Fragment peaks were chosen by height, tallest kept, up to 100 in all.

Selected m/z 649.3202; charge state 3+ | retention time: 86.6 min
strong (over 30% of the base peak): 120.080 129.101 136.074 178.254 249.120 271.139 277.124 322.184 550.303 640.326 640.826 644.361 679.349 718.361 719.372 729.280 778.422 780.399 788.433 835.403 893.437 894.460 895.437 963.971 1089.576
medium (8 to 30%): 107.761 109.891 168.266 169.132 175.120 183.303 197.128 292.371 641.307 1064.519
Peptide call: FEEHWKPVDVEVEFR
Est. probability: 99%
Modified residues: none
Molecular formula: C91H128N22O26
Error: +0.9 ppm
Observed mass: 1944.939 Da
Residues whose order the peaks leave open: F1-E2, E3-K6, P7-V8, V12-E13
Annotation:
175.12 → y1
322.18 → y2
550.30 → y4
679.35 → y5
778.42 → y6
893.44 → y7
1089.58 → y9
277.12 → b2
249.12 → a2
120.08 → immonium F

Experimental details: Conditions of this sample: organism: Saccharomyces cerevisiae. The proteins were cleaved with trypsin. Fragmentation technique: HCD.